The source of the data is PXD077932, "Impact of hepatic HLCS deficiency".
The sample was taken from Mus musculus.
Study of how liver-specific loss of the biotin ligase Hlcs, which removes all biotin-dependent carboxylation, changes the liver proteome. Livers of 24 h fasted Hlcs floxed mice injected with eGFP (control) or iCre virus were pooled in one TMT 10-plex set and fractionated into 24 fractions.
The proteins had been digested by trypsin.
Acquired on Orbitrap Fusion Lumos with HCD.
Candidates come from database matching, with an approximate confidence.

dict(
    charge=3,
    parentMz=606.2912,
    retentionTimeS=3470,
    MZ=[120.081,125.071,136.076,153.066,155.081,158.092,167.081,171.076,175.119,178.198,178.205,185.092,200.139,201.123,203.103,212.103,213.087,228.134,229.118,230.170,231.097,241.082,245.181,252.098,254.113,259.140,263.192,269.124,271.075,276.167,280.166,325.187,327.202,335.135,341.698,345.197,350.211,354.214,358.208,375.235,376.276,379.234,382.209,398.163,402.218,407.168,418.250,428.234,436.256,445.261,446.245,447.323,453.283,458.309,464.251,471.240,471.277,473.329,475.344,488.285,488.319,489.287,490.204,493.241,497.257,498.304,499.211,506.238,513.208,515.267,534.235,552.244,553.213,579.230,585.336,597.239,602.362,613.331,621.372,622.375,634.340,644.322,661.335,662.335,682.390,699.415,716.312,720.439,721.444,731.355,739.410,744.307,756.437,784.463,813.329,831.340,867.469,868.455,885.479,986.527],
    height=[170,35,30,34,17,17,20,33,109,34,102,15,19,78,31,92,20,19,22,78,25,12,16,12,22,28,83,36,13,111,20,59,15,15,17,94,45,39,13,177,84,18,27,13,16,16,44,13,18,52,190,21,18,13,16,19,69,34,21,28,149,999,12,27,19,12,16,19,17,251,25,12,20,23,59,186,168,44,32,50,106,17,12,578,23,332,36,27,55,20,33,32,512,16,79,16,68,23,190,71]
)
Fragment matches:
Imm-F	120.081
int(GP)	155.081
y_1-NH3	158.092
y_1	175.119
int(NL-CO)	200.139
int(VT)	201.123
int(TE-CO)	203.103
int(PN)	212.103
int(TE-H2O)	213.087
int(NL)	228.134
intact tag	230.170
int(TE)	231.097
y_2-NH3	259.140
int(GPN)	269.124
y_2	276.167
int(PNL)	325.187
int(NLV)	327.202
y_6-NH3++	341.698
b_1	345.197
y_6++	350.211
y_3-NH3	358.208
y_3	375.235
int(GPNL)	382.209
a_2	418.250
b_2-H2O	428.234
b_2	446.245
y_4	488.319
b_3-H2O	579.230
y_5-NH3	585.336
b_3	597.239
y_5	602.362
y_6-NH3	682.390
y_6	699.415
a_4	716.312
y_7-NH3	739.410
b_4	744.307
y_7	756.437
b_5-H2O	813.329
b_5	831.340
y_8-H2O	867.469
y_8-NH3	868.455
y_8	885.479
y_9	986.527
Leading candidate: [+229.1629]-DTC[+47.9847]FSTEGPNLVTR
Conf.: good
Could also be: none
PTMs: a TMT 6/10/11-plex tag on the N-terminus and trioxidation on C3 | Share of listed intensity explained: 51% | Backbone bonds with an ion: 13 of 13 | Protein match: Albumin (Alb, P07724) | Position in protein: 589-602 | Measured neutral mass: 1815.852 Da